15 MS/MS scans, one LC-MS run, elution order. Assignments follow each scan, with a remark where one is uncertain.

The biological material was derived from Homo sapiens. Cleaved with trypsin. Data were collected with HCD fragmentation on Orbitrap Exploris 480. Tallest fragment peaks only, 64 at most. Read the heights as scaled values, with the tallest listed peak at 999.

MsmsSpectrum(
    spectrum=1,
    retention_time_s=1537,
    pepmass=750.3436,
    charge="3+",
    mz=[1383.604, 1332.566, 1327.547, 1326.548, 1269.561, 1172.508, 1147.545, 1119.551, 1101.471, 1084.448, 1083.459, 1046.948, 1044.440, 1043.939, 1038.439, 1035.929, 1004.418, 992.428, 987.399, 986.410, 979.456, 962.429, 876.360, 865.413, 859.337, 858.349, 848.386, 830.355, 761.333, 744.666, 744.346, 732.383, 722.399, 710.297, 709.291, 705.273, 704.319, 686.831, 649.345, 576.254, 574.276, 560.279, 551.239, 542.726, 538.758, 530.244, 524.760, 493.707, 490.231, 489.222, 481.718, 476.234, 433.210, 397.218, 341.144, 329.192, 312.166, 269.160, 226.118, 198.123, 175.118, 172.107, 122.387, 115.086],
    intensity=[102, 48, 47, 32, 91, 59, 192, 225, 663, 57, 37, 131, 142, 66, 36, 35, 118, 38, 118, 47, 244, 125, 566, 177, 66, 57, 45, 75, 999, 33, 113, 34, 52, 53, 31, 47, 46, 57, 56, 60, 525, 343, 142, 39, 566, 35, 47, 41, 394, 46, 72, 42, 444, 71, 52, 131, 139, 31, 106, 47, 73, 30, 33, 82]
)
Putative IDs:
1) (tmtpro)-REC(cam)DNPAPQN(deam)GGASC(cam)PGR selected as M+1 (0.90)
Annotation: 175.12 y1, 329.19 y3, 489.22 y4, 576.25 y5, 761.33 y8, 876.36 y9, 1004.42 y10, 1101.47 y11, 551.24 y11 2+, 1172.51 y12, 1269.56 y13, 1383.60 y14, 865.41 b4, 433.21 b4 2+, 979.46 b5, 490.23 b5 2+, 538.76 b6 2+, 1147.55 b7, 574.28 b7 2+, 686.83 b9 2+, 744.35 b10 2+, 312.17 y3-NH3, 858.35 y9-H2O, 859.34 y9-NH3, 986.41 y10-H2O, 987.40 y10-NH3, 493.71 y10-H2O 2+, 1083.46 y11-H2O, 1084.45 y11-NH3, 542.73 y11-NH3 2+, 732.38 b3-H2O, 848.39 b4-NH3, 962.43 b5-NH3, 481.72 b5-NH3 2+, 530.24 b6-NH3 2+, 722.40 a3, 1119.55 a7, 198.12 internal PQ-CO, 226.12 internal PQ, 341.14 internal PQN(deam)

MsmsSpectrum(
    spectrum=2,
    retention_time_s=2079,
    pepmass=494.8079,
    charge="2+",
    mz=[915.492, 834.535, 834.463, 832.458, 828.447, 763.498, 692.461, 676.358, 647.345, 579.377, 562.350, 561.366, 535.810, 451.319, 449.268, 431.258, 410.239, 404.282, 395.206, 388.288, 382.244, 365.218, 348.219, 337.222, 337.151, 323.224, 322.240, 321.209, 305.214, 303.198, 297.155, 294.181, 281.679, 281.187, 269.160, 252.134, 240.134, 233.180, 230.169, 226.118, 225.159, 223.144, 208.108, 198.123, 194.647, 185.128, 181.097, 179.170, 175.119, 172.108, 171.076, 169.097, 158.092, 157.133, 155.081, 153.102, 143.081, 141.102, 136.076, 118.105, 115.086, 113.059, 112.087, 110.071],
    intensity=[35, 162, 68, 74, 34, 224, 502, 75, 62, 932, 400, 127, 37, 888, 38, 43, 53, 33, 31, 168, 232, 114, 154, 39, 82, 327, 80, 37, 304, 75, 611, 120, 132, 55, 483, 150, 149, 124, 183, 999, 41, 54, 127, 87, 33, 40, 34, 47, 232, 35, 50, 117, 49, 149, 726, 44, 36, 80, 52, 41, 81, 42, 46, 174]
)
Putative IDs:
1) GPAAIQK(tmtpro) (0.98)
Annotation: 451.32 y1, 579.38 y2, 692.46 y3, 763.50 y4, 834.54 y5, 155.08 b2, 226.12 b3, 297.16 b4, 410.24 b5, 561.37 y2-H2O, 562.35 y2-NH3, 208.11 b3-H2O, 198.12 a3, 269.16 a4, 382.24 a5, 115.09 internal AA-CO, 141.10 internal PA-CO, 143.08 internal AA, 157.13 internal AI-CO, 169.10 internal PA, 185.13 internal AI, 240.13 internal PAA, 305.21 cleaved tag

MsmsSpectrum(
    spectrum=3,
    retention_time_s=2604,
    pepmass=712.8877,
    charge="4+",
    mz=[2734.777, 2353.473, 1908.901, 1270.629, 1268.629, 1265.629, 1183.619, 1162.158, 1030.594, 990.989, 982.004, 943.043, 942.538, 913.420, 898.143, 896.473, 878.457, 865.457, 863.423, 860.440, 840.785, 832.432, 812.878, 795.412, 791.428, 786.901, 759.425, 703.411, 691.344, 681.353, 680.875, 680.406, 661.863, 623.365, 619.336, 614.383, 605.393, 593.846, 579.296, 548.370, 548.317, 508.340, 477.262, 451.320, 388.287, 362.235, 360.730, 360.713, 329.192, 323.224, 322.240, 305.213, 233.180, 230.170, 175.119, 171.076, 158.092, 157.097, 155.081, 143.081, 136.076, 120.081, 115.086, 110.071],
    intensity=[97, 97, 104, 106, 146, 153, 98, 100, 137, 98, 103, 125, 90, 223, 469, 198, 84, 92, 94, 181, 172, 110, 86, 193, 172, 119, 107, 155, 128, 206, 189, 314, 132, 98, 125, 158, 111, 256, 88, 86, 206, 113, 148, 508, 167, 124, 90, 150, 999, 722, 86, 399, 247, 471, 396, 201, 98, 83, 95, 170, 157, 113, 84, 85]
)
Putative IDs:
1) (tmtpro)-GDK(tmtpro)GEP(ox)GGPGADGVPGK(tmtpro)DGPR (0.35)
Annotation: 175.12 y1, 329.19 y3, 1030.59 y7, 593.85 y9 2+, 791.43 y19 3+, 362.24 b1, 477.26 b2, 548.32 b5 2+, 661.86 b8 2+, 860.44 b13 2+, 840.79 b18 3+, 158.09 y1-NH3, 759.43 internal PGK(tmtpro)DG, 305.21 cleaved tag

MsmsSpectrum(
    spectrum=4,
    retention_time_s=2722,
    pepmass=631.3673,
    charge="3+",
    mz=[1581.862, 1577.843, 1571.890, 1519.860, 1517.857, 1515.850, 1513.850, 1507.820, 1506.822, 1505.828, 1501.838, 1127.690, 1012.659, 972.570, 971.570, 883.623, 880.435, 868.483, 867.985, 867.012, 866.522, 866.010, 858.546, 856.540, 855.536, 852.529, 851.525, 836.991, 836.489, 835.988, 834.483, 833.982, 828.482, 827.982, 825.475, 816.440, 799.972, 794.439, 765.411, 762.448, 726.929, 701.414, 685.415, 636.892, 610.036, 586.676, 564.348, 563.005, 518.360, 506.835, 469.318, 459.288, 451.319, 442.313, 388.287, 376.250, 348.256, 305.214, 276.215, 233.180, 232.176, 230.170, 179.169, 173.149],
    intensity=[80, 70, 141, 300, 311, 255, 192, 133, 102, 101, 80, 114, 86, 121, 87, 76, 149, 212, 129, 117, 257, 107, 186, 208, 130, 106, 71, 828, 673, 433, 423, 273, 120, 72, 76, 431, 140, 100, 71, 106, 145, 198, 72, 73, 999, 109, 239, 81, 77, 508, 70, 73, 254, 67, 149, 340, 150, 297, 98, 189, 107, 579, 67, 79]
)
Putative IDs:
1) (tmtpro)-AM(ox)LEN(deam)EK(tmtpro)K(tmtpro) (0.99)
Annotation: 451.32 y1, 883.62 y2, 442.31 y2 2+, 1012.66 y3, 506.84 y3 2+, 1127.69 y4, 564.35 y4 2+, 685.42 y6 2+, 376.25 b1, 765.41 b4, 880.44 b5, 459.29 b2-CH4SO, 701.41 b4-CH4SO, 816.44 b5-CH4SO, 348.26 a1, 610.04 precursor-CH4SO 3+, 305.21 cleaved tag

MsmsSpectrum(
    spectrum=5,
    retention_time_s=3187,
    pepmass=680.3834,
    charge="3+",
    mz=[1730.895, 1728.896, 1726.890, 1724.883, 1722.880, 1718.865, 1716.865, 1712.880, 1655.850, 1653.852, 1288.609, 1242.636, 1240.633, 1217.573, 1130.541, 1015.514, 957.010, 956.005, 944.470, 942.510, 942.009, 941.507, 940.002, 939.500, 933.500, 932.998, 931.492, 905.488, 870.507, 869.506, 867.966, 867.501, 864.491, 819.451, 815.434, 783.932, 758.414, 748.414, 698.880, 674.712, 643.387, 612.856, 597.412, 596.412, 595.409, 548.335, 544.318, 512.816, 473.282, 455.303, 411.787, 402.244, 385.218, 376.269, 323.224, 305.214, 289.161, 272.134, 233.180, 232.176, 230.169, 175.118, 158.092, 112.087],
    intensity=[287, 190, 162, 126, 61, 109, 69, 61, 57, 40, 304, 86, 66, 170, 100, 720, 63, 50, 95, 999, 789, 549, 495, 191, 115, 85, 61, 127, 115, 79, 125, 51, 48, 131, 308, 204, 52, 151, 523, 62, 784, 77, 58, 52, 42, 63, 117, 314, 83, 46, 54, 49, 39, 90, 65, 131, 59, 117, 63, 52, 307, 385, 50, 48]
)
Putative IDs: no peptide assigned

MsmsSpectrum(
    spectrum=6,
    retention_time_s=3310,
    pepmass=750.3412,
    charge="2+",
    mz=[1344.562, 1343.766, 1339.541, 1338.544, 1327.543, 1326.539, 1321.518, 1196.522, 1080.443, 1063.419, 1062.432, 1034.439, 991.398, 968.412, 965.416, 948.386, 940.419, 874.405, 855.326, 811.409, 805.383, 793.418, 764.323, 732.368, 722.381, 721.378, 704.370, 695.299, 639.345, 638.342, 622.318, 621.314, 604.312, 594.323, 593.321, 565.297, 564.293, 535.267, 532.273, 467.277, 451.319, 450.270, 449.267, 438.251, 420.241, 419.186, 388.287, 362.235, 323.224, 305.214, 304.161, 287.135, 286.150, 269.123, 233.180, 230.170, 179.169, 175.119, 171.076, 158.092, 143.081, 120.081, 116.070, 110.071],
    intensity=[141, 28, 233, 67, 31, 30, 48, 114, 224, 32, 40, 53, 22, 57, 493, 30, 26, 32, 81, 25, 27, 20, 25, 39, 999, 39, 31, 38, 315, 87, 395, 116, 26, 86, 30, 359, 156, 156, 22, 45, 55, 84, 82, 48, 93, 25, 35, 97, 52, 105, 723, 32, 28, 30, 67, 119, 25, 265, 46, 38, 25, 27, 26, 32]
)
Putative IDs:
1) (tmtpro)-DN(deam)C(cam)C(cam)ILDER (0.99)
Annotation: 175.12 y1, 304.16 y2, 419.19 y3, 532.27 y4, 805.38 y6, 965.42 y7, 1080.44 y8, 420.24 b1, 535.27 b2, 695.30 b3, 855.33 b4, 968.41 b5, 1196.52 b7, 158.09 y1-NH3, 286.15 y2-H2O, 287.14 y2-NH3, 948.39 y7-NH3, 1062.43 y8-H2O, 1063.42 y8-NH3, 940.42 a5, 305.21 cleaved tag

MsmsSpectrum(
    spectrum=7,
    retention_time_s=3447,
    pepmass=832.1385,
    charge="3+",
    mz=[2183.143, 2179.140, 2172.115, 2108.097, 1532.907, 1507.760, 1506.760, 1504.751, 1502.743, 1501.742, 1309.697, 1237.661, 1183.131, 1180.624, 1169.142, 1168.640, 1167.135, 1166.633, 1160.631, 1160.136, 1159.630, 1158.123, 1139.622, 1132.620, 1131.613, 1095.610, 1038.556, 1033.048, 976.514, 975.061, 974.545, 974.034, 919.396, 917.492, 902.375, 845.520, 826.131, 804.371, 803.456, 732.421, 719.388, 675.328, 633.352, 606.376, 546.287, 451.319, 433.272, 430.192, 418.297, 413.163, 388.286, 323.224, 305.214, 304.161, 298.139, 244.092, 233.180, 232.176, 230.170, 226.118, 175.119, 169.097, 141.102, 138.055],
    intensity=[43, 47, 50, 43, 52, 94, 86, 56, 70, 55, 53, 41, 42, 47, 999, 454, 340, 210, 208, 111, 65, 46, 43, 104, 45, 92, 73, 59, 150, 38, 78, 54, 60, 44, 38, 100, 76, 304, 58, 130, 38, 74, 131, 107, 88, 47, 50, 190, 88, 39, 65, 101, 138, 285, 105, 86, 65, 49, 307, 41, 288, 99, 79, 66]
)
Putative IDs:
1) (tmtpro)-IEK(tmtpro)K(tmtpro)YDEELEER selected as M+1 (0.99)
Annotation: 175.12 y1, 304.16 y2, 546.29 y4, 675.33 y5, 804.37 y6, 919.40 y7, 974.03 y10 2+, 1038.56 y11 2+, 418.30 b1, 845.52 b6 2+, 1160.14 b11 2+, 902.38 y7-NH3, 826.13 precursor-NH3 3+, 305.21 cleaved tag, 1160.63 b11 2+ 13C

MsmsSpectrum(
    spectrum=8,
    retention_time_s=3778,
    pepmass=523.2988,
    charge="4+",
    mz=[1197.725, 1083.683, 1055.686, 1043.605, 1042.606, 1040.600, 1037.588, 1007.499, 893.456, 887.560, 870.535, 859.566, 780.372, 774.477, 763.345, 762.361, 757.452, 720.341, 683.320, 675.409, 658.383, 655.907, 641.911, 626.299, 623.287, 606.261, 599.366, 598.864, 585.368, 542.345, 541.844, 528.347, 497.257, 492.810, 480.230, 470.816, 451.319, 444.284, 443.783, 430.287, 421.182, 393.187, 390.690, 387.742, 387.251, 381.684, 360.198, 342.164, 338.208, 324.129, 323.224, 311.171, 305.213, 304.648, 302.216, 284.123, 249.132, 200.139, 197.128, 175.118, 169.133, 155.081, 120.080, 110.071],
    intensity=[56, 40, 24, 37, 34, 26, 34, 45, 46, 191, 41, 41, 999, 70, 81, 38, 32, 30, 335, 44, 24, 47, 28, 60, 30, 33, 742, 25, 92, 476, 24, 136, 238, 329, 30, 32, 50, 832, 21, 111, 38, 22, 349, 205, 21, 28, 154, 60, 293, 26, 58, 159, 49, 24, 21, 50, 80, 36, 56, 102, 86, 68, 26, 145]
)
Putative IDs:
1) (tmtpro)-RVDVIPVNLPGEHGQR (0.99)
Annotation: 175.12 y1, 360.20 y3, 497.26 y4, 249.13 y4 2+, 626.30 y5, 683.32 y6, 342.16 y6 2+, 780.37 y7, 390.69 y7 2+, 893.46 y8, 1007.50 y9, 675.41 b3, 338.21 b3 2+, 774.48 b4, 387.74 b4 2+, 887.56 b5, 444.28 b5 2+, 492.81 b6 2+, 1083.68 b7, 542.35 b7 2+, 1197.73 b8, 599.37 b8 2+, 655.91 b9 2+, 480.23 y4-NH3, 304.65 y5-H2O 2+, 762.36 y7-H2O, 763.35 y7-NH3, 381.68 y7-H2O 2+, 658.38 b3-NH3, 757.45 b4-NH3, 870.54 b5-NH3, 859.57 a5, 1055.69 a7, 155.08 internal PG, 169.13 internal PV-CO, 197.13 internal PV, 284.12 internal PGE, 311.17 internal PVN, 324.13 internal GEH, 421.18 internal PGEH, 606.26 internal PGEHGQ, 110.07 Imm-H, 305.21 cleaved tag

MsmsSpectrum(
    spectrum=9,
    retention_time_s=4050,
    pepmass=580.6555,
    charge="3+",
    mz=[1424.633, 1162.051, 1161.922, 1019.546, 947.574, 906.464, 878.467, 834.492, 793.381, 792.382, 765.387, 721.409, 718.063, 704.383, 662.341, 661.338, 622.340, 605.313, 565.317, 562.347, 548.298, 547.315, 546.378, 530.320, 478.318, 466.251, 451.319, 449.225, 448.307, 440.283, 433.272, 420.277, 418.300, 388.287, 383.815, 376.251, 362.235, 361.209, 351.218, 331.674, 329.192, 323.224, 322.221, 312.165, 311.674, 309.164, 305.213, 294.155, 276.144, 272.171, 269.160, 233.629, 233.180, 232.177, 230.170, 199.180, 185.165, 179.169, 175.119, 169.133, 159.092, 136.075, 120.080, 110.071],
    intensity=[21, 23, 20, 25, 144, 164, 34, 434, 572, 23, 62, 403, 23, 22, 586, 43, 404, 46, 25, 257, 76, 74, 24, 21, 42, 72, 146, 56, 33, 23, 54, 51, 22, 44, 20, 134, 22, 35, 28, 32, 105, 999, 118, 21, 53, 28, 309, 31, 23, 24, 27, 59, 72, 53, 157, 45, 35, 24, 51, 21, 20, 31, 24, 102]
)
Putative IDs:
1) (tmtpro)-AGNN(deam)MLLVGVHGPR (0.75)
2) (tmtpro)-AGN(deam)NMLLVGVHGPR (0.25)
The site of the modification is ambiguous.
Annotation, taking the likeliest candidate: 175.12 y1, 272.17 y2, 329.19 y3, 466.25 y4, 233.63 y4 2+, 565.32 y5, 622.34 y6, 311.67 y6 2+, 721.41 y7, 361.21 y7 2+, 834.49 y8, 947.57 y9, 376.25 b1, 433.27 b2, 547.32 b3, 662.34 b4, 793.38 b5, 906.46 b6, 1019.55 b7, 312.17 y3-NH3, 449.23 y4-NH3, 548.30 y5-NH3, 605.31 y6-NH3, 704.38 y7-NH3, 765.39 a5, 878.47 a6, 294.16 internal GVH, 110.07 Imm-H, 305.21 cleaved tag

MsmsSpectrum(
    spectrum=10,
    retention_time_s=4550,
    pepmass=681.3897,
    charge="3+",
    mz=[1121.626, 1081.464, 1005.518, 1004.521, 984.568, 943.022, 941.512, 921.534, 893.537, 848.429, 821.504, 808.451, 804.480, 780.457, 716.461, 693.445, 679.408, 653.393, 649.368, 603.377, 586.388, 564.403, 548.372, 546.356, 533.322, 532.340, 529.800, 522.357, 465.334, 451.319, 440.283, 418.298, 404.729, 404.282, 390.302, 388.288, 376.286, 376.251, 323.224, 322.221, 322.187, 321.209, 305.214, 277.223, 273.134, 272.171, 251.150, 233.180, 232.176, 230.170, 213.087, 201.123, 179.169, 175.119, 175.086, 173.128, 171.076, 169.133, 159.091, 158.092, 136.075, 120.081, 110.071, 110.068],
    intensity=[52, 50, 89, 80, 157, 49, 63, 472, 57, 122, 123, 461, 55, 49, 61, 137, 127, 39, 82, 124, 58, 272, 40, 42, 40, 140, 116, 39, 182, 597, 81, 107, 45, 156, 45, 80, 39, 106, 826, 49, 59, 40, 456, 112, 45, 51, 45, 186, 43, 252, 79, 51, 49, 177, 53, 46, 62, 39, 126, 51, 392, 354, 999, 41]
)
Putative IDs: no reliable match

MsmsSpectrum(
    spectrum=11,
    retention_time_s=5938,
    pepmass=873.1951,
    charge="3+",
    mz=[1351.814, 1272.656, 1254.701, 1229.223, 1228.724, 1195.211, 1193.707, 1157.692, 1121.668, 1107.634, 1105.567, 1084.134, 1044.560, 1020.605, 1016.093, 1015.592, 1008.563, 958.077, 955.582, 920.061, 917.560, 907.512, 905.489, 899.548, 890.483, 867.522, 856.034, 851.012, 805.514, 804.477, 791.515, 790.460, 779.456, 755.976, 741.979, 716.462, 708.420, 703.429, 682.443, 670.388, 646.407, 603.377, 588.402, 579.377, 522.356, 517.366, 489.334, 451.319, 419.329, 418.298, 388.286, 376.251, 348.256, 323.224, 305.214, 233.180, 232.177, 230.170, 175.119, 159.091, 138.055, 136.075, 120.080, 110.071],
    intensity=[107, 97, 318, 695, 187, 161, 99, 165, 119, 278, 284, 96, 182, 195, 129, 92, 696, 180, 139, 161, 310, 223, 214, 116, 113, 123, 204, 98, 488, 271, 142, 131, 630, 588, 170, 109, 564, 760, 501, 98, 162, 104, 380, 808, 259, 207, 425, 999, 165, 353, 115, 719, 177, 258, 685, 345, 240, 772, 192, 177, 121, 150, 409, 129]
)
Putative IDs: no confident match

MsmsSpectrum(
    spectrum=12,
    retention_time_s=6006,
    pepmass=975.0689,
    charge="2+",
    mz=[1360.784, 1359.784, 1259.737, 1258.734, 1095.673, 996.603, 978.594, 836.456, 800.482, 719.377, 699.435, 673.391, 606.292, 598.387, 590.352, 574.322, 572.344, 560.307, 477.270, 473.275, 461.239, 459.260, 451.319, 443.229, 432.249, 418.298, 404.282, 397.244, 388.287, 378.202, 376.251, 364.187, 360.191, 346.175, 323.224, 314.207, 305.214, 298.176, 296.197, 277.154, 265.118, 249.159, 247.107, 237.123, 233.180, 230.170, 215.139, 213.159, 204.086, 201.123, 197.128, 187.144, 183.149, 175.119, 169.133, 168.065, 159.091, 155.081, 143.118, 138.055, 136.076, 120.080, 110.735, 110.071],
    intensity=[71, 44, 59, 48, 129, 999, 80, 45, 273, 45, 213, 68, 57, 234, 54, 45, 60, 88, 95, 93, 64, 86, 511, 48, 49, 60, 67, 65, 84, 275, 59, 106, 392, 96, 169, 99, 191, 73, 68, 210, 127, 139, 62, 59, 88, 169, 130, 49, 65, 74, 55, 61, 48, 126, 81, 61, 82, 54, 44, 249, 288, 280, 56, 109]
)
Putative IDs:
1) LYTLVTYVPVTTFK(tmtpro) (0.99)
Annotation: 451.32 y1, 598.39 y2, 699.44 y3, 800.48 y4, 996.60 y6, 1095.67 y7, 1258.73 y8, 1359.78 y9, 277.15 b2, 378.20 b3, 590.35 b5, 978.59 y6-H2O, 360.19 b3-H2O, 473.28 b4-H2O, 572.34 b5-H2O, 673.39 b6-H2O, 836.46 b7-H2O, 249.16 a2, 169.13 internal VP-CO, 187.14 internal TL-CO, 197.13 internal VP, 201.12 internal VT, 213.16 internal LV, 215.14 internal TL, 237.12 internal YT-CO, 247.11 internal YT-H2O, 265.12 internal YT, 296.20 internal VPV, 298.18 internal PVT, 314.21 internal TLV, 346.18 internal VTY-H2O, 364.19 internal VTY, 397.24 internal VPVT, 459.26 internal YVPV, 461.24 internal TYVP, 477.27 internal YTLV, 120.08 Imm-F, 136.08 Imm-Y, 305.21 cleaved tag, 1259.74 y8 13C, 1360.78 y9 13C

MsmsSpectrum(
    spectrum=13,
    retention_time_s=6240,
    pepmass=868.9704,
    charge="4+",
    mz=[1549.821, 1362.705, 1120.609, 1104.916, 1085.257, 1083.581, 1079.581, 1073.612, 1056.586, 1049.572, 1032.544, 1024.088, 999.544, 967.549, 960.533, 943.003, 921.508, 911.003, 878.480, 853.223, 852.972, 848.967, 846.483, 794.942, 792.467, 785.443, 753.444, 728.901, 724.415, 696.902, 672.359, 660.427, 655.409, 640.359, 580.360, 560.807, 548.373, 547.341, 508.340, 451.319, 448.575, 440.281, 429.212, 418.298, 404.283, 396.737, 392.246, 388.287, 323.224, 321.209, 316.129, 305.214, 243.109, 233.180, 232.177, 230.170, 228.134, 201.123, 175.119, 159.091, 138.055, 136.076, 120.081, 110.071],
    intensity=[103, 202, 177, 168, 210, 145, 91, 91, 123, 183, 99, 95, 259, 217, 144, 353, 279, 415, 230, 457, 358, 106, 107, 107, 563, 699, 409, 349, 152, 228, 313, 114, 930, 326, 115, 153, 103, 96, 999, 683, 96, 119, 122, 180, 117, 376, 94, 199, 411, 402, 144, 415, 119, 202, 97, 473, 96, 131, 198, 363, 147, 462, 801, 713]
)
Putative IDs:
1) (tmtpro)-SM(ox)GGK(tmtpro)ED(me)LIWELLNQAQEHFGK(tmtpro) (0.45)
2) (tmtpro)-SM(ox)GGK(tmtpro)E(me)DLIWELLNQAQEHFGK(tmtpro) (0.40)
The site of the modification is ambiguous.
Annotation, taking the likeliest candidate: 451.32 y1, 508.34 y2, 655.41 y3, 792.47 y4, 396.74 y4 2+, 921.51 y5, 1049.57 y6, 1120.61 y7, 560.81 y7 2+, 1362.71 y9, 794.94 y11 2+, 392.25 b1, 672.36 b7 2+, 728.90 b8 2+, 785.44 b9 2+, 878.48 b10 2+, 943.00 b11 2+, 999.54 b12 2+, 1032.54 y6-NH3, 1056.59 y15-H2O 2+, 852.97 precursor-CH4SO 4+, 228.13 internal LN, 243.11 internal NQ, 316.13 internal WE, 429.21 internal IWE, 110.07 Imm-H, 120.08 Imm-F, 159.09 Imm-W, 305.21 cleaved tag, 853.22 precursor-CH4SO 4+ 13C

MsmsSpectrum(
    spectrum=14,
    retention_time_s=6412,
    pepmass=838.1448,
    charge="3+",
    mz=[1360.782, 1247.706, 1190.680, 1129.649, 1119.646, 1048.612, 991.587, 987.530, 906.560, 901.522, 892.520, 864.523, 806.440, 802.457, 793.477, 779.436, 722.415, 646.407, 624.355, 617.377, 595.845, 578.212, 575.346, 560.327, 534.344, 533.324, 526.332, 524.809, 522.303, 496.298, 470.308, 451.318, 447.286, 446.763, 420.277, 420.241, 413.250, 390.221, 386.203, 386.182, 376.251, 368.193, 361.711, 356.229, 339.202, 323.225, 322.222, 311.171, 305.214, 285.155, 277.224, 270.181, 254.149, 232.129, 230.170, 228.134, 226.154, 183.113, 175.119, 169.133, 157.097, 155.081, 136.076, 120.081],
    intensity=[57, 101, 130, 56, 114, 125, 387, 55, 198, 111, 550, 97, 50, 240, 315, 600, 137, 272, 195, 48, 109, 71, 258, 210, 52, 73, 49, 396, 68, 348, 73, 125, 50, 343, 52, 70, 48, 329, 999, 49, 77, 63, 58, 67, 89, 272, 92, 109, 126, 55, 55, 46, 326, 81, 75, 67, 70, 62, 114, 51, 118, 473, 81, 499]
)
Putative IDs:
1) (tmtpro)-AAQFGLVGAAGLGGLGVGGLGVPGVGG (0.99)
Annotation: 232.13 y3, 386.20 y5, 376.25 b1, 447.29 b2, 575.35 b3, 722.42 b4, 779.44 b5, 892.52 b6, 991.59 b7, 1048.61 b8, 1119.65 b9, 1190.68 b10, 1247.71 b11, 1360.78 b12, 864.52 a6, 228.13 internal VGA, 254.15 internal GVP, 270.18 internal GLV, 285.16 internal GLGG, 311.17 internal GVPG, 120.08 Imm-F, 305.21 cleaved tag

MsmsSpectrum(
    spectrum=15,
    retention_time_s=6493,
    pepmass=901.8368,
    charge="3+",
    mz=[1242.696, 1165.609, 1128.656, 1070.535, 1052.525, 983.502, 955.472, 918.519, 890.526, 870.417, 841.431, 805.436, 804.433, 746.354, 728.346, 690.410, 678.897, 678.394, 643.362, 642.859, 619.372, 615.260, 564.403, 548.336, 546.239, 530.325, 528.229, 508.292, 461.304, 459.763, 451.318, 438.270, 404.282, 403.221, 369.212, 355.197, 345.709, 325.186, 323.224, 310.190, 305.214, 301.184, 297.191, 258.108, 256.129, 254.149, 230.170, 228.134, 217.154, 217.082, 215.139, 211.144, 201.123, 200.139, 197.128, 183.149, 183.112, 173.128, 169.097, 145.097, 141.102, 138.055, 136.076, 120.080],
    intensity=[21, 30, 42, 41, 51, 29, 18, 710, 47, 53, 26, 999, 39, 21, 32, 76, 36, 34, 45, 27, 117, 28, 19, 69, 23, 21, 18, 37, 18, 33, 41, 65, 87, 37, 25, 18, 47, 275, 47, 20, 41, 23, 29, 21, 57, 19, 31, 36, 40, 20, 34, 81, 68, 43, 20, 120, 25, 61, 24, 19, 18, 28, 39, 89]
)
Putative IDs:
1) (tmtpro)-VGSAADIPINISETDLSLLTATVV (0.90)
Annotation: 217.15 y2, 404.28 b1, 461.30 b2, 548.34 b3, 619.37 b4, 690.41 b5, 805.44 b6, 918.52 b7, 1128.66 b9, 1242.70 b10, 530.33 b3-H2O, 890.53 a7, 173.13 internal IS-CO, 183.11 internal IS-H2O, 183.15 internal IP-CO, 197.13 internal LT-H2O, 200.14 internal IN-CO, 201.12 internal IS, 211.14 internal IP, 215.14 internal LT, 217.08 internal SE, 228.13 internal IN, 258.11 internal AAD, 325.19 internal PIN, 438.27 internal IPIN, 305.21 cleaved tag